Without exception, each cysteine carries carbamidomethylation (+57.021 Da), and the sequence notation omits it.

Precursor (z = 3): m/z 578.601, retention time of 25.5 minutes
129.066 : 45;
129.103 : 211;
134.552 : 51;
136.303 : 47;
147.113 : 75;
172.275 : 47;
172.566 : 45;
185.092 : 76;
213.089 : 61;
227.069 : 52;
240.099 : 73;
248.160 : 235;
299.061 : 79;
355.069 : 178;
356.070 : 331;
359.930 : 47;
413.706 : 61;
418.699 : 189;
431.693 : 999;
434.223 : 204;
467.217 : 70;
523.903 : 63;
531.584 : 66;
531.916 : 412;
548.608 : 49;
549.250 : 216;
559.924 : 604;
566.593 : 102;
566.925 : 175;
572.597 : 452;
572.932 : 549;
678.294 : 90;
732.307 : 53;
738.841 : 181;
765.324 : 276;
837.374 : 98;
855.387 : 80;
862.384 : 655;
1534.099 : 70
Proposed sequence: QEAGKEGTAPSEN(+0.98)GETK
Estimated probability: 99%
Bond coverage: 9 of 16; Organism: Homo sapiens; Order taken from the database: Q1-E2, A3-T8, G14-E15
Assigned peaks:
147.113	y1
248.160	y2
434.223	y4
549.250	y5
678.294	y6
765.324	y7
862.384	y8
431.693	y8²⁺
467.217	y9²⁺
738.841	y15²⁺
129.103	y1-H2O
240.099	b2-H2O
855.387	b9-NH3
572.597	parent-H2O³⁺
129.066	int. AG
185.092	int. PS
572.932	parent-H2O³⁺ 13C

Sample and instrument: Sample origin: Homo sapiens. Experimental condition: material: colorectal tissue, microdissected cells (FFPE); clinical group: adenoma. Digestion enzyme: trypsin. Precursors were fragmented using HCD.